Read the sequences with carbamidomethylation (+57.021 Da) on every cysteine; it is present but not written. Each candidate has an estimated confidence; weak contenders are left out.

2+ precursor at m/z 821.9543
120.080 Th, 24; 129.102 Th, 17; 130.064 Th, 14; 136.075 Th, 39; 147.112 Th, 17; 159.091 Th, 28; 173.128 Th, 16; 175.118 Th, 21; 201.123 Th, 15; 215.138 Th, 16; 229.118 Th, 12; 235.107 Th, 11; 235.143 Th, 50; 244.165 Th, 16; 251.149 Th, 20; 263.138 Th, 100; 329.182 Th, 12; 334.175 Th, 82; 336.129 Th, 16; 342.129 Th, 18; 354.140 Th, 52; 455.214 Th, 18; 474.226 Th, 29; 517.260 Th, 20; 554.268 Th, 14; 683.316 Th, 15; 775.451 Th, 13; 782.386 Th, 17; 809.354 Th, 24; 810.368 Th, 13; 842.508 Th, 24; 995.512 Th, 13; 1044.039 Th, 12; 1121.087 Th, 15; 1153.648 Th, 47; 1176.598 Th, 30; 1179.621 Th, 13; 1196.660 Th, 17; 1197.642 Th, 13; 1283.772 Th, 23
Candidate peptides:
- VYALPEDLVEVK[Carbamyl]PK (confidence 35%)
Peak identities: 129.102 = y(1)-H2O; 136.075 = imm. Y; 147.112 = y(1); 235.143 = a(2); 244.165 = y(2); 263.138 = b(2); 334.175 = b(3); 342.129 = int(PED); 455.214 = int(LPED); 1179.621 = y(10)-NH3

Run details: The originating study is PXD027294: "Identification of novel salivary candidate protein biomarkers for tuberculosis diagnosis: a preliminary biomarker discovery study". This one is from Homo sapiens. Saliva from people presenting with symptoms suggestive of tuberculosis was profiled by label-free shotgun proteomics to find candidate diagnostic protein biomarkers. Eleven confirmed TB cases were age-matched with eleven patients with other respiratory diseases, and pooled TB and non-TB samples were also run. Salivary proteins methanol/chloroform precipitated, FASP trypsin digestion, C18 desalting; nanoLC C18 (60 min 6-40% acetonitrile gradient) on Q Exactive Orbitrap, top-10 data-dependent acquisition, positive mode. The proteins were cleaved with trypsin. Tandem mass spectra were obtained on Q Exactive by means of HCD fragmentation.